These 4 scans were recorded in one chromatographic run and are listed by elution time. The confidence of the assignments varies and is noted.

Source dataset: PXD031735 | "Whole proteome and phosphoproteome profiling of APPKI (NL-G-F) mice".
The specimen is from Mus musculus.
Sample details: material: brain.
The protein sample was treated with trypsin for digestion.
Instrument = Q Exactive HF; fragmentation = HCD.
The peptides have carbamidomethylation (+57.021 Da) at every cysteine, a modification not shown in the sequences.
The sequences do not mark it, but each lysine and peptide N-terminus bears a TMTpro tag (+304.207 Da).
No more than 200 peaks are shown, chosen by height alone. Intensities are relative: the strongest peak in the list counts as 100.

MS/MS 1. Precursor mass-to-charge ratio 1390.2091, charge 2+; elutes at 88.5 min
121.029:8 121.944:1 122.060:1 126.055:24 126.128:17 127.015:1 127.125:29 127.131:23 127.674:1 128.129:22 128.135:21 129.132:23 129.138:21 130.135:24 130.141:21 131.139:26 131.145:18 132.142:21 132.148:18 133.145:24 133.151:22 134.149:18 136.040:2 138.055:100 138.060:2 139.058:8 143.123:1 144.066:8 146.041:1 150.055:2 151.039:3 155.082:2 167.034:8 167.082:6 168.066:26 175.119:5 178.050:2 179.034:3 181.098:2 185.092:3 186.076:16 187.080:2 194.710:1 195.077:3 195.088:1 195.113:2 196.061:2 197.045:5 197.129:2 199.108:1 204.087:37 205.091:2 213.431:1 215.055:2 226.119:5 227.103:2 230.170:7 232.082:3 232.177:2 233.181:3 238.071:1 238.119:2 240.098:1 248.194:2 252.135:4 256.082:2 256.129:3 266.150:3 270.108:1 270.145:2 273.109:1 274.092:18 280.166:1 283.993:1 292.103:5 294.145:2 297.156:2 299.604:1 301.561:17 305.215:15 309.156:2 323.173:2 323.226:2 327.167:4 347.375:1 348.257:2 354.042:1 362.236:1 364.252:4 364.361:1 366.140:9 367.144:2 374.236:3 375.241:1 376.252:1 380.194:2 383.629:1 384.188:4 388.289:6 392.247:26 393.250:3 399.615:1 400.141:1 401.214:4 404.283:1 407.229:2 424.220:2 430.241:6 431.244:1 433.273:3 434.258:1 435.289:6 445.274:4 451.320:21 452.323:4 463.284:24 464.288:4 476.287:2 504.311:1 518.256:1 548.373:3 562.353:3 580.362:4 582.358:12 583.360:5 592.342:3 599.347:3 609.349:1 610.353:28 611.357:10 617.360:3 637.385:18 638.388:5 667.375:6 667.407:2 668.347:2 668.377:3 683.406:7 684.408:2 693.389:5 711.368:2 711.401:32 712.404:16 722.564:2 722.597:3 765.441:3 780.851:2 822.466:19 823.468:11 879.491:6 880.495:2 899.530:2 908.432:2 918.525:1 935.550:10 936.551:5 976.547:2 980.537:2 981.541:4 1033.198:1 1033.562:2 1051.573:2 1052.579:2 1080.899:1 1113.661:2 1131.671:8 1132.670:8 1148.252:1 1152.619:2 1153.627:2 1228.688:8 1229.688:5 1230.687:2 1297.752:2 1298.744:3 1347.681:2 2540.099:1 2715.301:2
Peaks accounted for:
mz,ion
126.128,reporter
127.125,reporter
127.131,reporter
128.129,reporter
128.135,reporter
129.132,reporter
129.138,reporter
130.135,reporter
130.141,reporter
131.139,reporter
131.145,reporter
132.142,reporter
132.148,reporter
133.145,reporter
133.151,reporter
134.149,reporter
252.135,int. TPA-H2O
270.145,int. TPA
305.215,intact tag
364.252,a(1)
392.247,b(1)
393.250,b(1) isotope
435.289,a(2)
445.274,b(2)-H2O
451.320,y(1)
452.323,y(1) isotope
463.284,b(2)
464.288,b(2) isotope
562.353,y(2)-H2O
580.362,y(2)
582.358,a(3)
583.360,a(3) isotope
592.342,b(3)-H2O
610.353,b(3)
611.357,b(3) isotope
637.385,y(3)
638.388,y(3) isotope
683.406,a(4)
684.408,a(4) isotope
693.389,b(4)-H2O
711.401,b(4)
712.404,b(4) isotope
765.441,y(4)
822.466,y(5)
823.468,y(5) isotope
879.491,b(6)
880.495,b(6) isotope
918.525,y(6)-NH3
935.550,y(6)
936.551,y(6) isotope
980.537,b(7)
981.541,b(7) isotope
1033.562,b(8)-H2O
1051.573,b(8)
1052.579,b(8) isotope
1113.661,y(8)-H2O
1131.671,y(8)
1132.670,y(8) isotope
1152.619,b(9)
1153.627,b(9) isotope
1297.752,y(10)-H3PO4
1298.744,y(10)-H3PO4 isotope
Best candidate: SAFTPATATGSSPS[Phospho]PVLGQGEK with an M+1 precursor
How sure: tentative
Next best: SAFTPATATGSS[Phospho]PSPVLGQGEK with an M+1 precursor (tentative); SAFTPATATGS[Phospho]SPSPVLGQGEK with an M+1 precursor (speculative)
Positional isomers that this scan does not fully resolve.

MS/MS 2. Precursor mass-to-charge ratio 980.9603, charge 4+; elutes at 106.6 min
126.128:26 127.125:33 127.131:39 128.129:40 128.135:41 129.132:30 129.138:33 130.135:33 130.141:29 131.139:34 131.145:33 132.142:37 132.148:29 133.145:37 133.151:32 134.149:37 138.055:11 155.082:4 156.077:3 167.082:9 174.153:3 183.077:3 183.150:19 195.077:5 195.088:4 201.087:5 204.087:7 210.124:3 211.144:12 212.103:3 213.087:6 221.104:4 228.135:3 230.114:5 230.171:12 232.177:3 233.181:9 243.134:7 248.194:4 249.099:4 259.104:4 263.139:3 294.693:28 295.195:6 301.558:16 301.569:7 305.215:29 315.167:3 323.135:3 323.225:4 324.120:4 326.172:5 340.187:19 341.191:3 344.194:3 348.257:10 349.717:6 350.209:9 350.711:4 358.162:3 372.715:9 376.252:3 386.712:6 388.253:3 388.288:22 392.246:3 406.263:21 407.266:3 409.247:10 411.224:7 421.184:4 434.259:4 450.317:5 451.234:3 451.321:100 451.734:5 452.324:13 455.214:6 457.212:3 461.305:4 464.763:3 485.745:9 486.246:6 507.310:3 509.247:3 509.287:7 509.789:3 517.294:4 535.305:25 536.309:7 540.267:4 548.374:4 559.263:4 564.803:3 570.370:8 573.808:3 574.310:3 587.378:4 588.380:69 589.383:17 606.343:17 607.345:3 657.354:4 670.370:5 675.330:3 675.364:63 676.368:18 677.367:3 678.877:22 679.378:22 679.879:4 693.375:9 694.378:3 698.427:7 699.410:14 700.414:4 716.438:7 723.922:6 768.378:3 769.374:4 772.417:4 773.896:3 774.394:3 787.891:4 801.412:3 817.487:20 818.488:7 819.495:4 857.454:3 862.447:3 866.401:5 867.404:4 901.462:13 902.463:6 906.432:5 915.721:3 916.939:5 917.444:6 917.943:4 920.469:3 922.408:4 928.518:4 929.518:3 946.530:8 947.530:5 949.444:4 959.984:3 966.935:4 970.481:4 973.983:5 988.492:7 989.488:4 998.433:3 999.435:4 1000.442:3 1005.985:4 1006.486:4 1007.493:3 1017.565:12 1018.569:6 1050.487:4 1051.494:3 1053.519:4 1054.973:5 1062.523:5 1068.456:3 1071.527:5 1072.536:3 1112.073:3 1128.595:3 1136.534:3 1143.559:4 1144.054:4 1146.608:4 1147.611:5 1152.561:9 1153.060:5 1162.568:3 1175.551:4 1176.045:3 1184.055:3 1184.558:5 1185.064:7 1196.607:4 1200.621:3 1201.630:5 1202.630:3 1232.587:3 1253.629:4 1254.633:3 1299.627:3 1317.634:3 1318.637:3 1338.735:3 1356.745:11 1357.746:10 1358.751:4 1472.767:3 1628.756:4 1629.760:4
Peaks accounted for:
mz,ion
126.128,reporter
127.125,reporter
127.131,reporter
128.129,reporter
128.135,reporter
129.132,reporter
129.138,reporter
130.135,reporter
130.141,reporter
131.139,reporter
131.145,reporter
132.142,reporter
132.148,reporter
133.145,reporter
133.151,reporter
134.149,reporter
183.077,int. EA-H2O
183.150,int. PL-CO
195.088,int. HG
201.087,int. EA
211.144,int. PL
212.103,int. TQ-H2O
213.087,int. DP
228.135,int. NL
230.114,int. TQ
243.134,int. IE
259.104,int. GSN
294.693,y(2) 2+
295.195,y(2) 2+ isotope
305.215,intact tag
315.167,int. SNL
326.172,int. DPL
340.187,int. PLE
341.191,int. PLE isotope
350.209,y(3)-NH3 2+
350.711,y(3)-NH3 2+ isotope
358.162,int. IED
406.263,b(1)
407.266,b(1) isotope
409.247,y(4) 2+
411.224,int. PLEA
451.321,y(1)
452.324,y(1) isotope
455.214,int. IEDP
464.763,y(5)-H2O 2+
507.310,a(2)
509.287,y(6) 2+
509.789,y(6) 2+ isotope
517.294,b(2)-H2O
535.305,b(2)
536.309,b(2) isotope
540.267,int. PLEAE
564.803,y(7)-H2O 2+
570.370,y(2)-H2O
573.808,y(7) 2+
574.310,y(7) 2+ isotope
588.380,y(2)
589.383,y(2) isotope
606.343,b(3)
607.345,b(3) isotope
670.370,y(9)-NH3 2+
675.364,b(4)-H3PO4
676.368,b(4)-H3PO4 isotope
677.367,b(4)-H3PO4 2nd isotope
678.877,y(9) 2+
679.378,y(9) 2+ isotope
679.879,y(9) 2+ 2nd isotope
698.427,y(3)-H2O
699.410,y(3)-NH3
700.414,y(3)-NH3 isotope
716.438,y(3)
772.417,b(5)-H3PO4
817.487,y(4)
818.488,y(4) isotope
819.495,y(4) 2nd isotope
857.454,y(12) 2+
901.462,b(6)-H3PO4
902.463,b(6)-H3PO4 isotope
928.518,y(5)-H2O
929.518,y(5)-H2O isotope
946.530,y(5)
947.530,y(5) isotope
988.492,b(7)-H3PO4
989.488,b(7)-H3PO4 isotope
999.435,b(6)
1000.442,b(6) isotope
1017.565,y(6)
1018.569,y(6) isotope
1068.456,b(7)-H2O
1128.595,y(7)-H2O
1146.608,y(7)
1147.611,y(7) isotope
1338.735,y(9)-H2O
1356.745,y(9)
1357.746,y(9) isotope
1358.751,y(9) 2nd isotope
Best candidate: TEAS[Phospho]PESM[Oxidation]LS[Phospho]PSHGSNLIEDPLEAETQHK with an M+2 precursor
How sure: fair
Next best: TEAS[Phospho]PESM[Oxidation]LSPS[Phospho]HGSNLIEDPLEAETQHK with an M+2 precursor (speculative); TEAS[Phospho]PESM[Oxidation]LSPSHGS[Phospho]NLIEDPLEAETQHK with an M+2 precursor (speculative)
Positional isomers that this scan does not fully resolve.

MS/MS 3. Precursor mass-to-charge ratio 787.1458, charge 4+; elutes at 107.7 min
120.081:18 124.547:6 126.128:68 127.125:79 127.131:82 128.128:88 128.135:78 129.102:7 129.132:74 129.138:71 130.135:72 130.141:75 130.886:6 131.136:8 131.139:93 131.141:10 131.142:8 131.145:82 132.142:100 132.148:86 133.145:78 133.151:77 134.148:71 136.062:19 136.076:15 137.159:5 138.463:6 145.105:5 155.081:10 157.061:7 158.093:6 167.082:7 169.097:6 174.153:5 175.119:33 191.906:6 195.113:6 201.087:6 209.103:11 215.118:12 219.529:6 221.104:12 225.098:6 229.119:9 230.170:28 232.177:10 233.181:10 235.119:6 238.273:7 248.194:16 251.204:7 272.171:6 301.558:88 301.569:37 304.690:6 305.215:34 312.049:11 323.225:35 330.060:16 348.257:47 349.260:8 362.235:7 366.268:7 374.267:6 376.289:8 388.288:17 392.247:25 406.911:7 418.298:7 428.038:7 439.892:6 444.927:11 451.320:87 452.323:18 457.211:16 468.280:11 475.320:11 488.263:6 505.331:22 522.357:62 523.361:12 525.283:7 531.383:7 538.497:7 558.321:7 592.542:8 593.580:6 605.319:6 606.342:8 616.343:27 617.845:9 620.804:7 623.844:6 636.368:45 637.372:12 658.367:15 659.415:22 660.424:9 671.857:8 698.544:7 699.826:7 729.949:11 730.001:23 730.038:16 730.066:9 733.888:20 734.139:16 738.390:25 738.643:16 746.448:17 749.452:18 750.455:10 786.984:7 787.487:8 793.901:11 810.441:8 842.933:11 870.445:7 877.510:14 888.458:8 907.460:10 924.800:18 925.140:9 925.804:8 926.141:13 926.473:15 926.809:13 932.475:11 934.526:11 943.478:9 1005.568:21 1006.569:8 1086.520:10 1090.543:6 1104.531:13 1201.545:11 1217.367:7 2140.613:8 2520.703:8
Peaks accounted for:
mz,ion
126.128,reporter
127.125,reporter
127.131,reporter
128.128,reporter
128.135,reporter
129.132,reporter
129.138,reporter
130.135,reporter
130.141,reporter
131.136,reporter
131.139,reporter
131.141,reporter
131.142,reporter
131.145,reporter
132.142,reporter
132.148,reporter
133.145,reporter
133.151,reporter
134.148,reporter
136.076,imm Y
305.215,intact tag
451.320,y(1)
452.323,y(1) isotope
468.280,b(1)
505.331,y(2)-NH3
522.357,y(2)
523.361,y(2) isotope
525.283,y(7) 2+
620.804,b(7) 2+
636.368,b(3)-H3PO4
637.372,b(3)-H3PO4 isotope
659.415,y(3)
660.424,y(3) isotope
671.857,b(9)-H3PO4 2+
746.448,y(4)
749.452,b(4)-H3PO4
750.455,b(4)-H3PO4 isotope
842.933,b(13)-H3PO4 2+
877.510,b(5)-H3PO4
907.460,b(14)-H3PO4 2+
934.526,y(6)
1005.568,b(6)-H3PO4
1006.569,b(6)-H3PO4 isotope
1086.520,b(6)-NH3
Best candidate: YS[Phospho]VLQQHAEADGVEALDSTSHAK with an M+1 precursor
How sure: firm
Next best: none
Theoretical neutral mass: 3143.5422 Da

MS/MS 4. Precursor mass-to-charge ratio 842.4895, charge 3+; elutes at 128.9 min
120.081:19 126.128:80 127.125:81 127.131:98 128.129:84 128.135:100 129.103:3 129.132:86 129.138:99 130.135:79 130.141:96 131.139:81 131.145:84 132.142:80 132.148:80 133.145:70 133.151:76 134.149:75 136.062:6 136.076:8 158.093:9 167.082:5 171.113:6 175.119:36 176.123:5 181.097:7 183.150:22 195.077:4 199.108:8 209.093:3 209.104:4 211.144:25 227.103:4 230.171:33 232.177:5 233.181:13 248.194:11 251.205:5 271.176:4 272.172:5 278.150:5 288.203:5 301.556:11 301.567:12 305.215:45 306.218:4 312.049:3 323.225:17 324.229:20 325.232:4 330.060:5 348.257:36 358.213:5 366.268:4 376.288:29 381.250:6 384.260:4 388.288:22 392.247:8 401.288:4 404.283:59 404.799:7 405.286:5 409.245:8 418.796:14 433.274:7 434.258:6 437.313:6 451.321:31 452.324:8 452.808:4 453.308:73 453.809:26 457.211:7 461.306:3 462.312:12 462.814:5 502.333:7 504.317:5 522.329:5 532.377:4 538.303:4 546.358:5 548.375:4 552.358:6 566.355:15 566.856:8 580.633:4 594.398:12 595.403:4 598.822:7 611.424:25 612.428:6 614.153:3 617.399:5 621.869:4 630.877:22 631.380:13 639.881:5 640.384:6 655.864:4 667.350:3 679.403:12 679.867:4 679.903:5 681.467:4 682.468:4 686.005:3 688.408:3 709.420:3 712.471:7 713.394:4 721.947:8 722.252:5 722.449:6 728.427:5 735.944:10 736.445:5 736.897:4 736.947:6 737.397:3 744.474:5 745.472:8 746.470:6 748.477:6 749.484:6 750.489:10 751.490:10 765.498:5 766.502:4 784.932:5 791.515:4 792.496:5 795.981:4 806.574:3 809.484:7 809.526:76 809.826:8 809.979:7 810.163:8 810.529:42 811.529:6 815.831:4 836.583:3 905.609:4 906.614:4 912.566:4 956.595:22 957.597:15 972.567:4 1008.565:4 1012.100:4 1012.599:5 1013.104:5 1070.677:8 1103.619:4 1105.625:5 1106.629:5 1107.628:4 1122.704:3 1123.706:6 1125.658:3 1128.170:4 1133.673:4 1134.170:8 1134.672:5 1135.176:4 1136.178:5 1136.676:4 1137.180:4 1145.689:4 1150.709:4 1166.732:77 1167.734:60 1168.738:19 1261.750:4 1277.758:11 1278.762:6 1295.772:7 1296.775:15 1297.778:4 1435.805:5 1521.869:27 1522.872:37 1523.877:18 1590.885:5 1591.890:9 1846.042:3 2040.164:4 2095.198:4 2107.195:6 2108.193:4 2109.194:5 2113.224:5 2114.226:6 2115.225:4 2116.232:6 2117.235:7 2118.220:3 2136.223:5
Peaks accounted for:
mz,ion
120.081,imm F
126.128,reporter
127.125,reporter
127.131,reporter
128.129,reporter
128.135,reporter
129.132,reporter
129.138,reporter
130.135,reporter
130.141,reporter
131.139,reporter
131.145,reporter
132.142,reporter
132.148,reporter
133.145,reporter
133.151,reporter
134.149,reporter
158.093,y(1)-NH3
171.113,int. PT-CO
175.119,y(1)
176.123,y(1) isotope
181.097,int. PT-H2O
183.150,int. PL-CO
199.108,int. PT
209.093,int. PE-H2O
211.144,int. PL
227.103,int. PE
271.176,y(2)-NH3
288.203,y(2)
305.215,intact tag
306.218,intact tag isotope
324.229,int. PLL
325.232,int. PLL isotope
358.213,int. PLF
376.288,a(1)
384.260,y(3)-NH3
401.288,y(3)
404.283,b(1)
405.286,b(1) isotope
409.245,int. PTPL
418.796,b(2) 2+
437.313,int. PLLL
453.308,b(3)-H3PO4 2+
453.809,b(3)-H3PO4 2+ isotope
522.329,int. PTPLL
566.355,b(5)-H3PO4 2+
566.856,b(5)-H3PO4 2+ isotope
594.398,y(5)-NH3
595.403,y(5)-NH3 isotope
611.424,y(5)
612.428,y(5) isotope
630.877,b(6)-H3PO4 2+
631.380,b(6)-H3PO4 2+ isotope
639.881,y(11)-NH3 2+
640.384,y(11)-NH3 2+ isotope
679.403,b(7)-H3PO4 2+
679.867,b(6) 2+
679.903,b(7)-H3PO4 2+ isotope
712.471,y(6)
735.944,b(8)-H3PO4 2+
736.445,b(8)-H3PO4 2+ isotope
736.947,b(8)-H3PO4 2+ 2nd isotope
784.932,b(8) 2+
791.515,y(7)-H2O
792.496,y(7)-NH3
809.526,y(7)
836.583,b(2)
905.609,b(3)-H3PO4
906.614,b(3)-H3PO4 isotope
956.595,y(8)
957.597,y(8) isotope
1012.100,y(15)-H3PO4 2+
1012.599,y(15)-H3PO4 2+ isotope
1013.104,y(15)-H3PO4 2+ 2nd isotope
1166.732,y(10)
1167.734,y(10) isotope
1168.738,y(10) 2nd isotope
1277.758,y(11)-H2O
1278.762,y(11)-H2O isotope
1295.772,y(11)
1296.775,y(11) isotope
1297.778,y(11) 2nd isotope
1521.869,y(13)
1522.872,y(13) isotope
1523.877,y(13) 2nd isotope
1590.885,y(14)-H3PO4
1591.890,y(14)-H3PO4 isotope
Best candidate: VKS[Phospho]PEEPLFPTPLLLR with an M+1 precursor
How sure: firm
Next best: none
Theoretical neutral mass: 2523.4363 Da